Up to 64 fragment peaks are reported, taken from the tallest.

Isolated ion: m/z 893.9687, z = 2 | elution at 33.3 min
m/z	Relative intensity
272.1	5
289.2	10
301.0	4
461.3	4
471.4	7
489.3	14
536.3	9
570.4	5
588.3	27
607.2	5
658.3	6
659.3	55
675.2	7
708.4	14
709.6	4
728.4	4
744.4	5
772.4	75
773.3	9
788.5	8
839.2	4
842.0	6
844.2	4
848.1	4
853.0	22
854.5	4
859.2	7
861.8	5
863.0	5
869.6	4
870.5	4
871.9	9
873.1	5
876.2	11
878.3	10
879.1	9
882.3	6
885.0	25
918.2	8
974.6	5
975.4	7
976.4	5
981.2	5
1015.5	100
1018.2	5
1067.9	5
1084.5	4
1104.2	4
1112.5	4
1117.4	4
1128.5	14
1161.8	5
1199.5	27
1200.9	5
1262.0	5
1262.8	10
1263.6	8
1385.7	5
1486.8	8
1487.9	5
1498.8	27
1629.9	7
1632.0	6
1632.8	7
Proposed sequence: (tmt)-ATSVALPGWSPSDNR (confidence 99%)
Chemical formula: C75[13C]4H124N21[15N]O25; Bonds covered: 8 of 14; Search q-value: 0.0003; Taxon: Mus musculus; Residues the ladder does not order: V4-A5, G8-W9, S10-D13, N14-R15
Peak assignments: 272.1 is y2-NH3 | 289.2 is y2 | 301.0 is b1 | 461.3 is a3 | 471.4 is b3-H2O | 489.3 is b3 | 570.4 is b4-H2O | 588.3 is b4 or y5 | 658.3 is y6-NH3 | 659.3 is b5 | 675.2 is y6 | 744.4 is a6 | 772.4 is b6 | 773.3 is b6+i | 844.2 is y7-NH3 | 869.6 is b7 | 885.0 is parent-H2O²⁺ | 918.2 is y8 | 1015.5 is y9 | 1084.5 is a9 | 1112.5 is b9 | 1128.5 is y10 | 1199.5 is y11 or b10 | 1385.7 is y13 | 1486.8 is y14 | 1487.9 is y14+i | 1498.8 is b13

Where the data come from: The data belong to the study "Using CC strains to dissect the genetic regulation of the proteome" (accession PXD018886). Source species: Mus musculus. Digestion: trypsin. Fragmentation by CID; spectra measured on Orbitrap Fusion Lumos. Expect fragment mass errors of up to 0.5 m/z.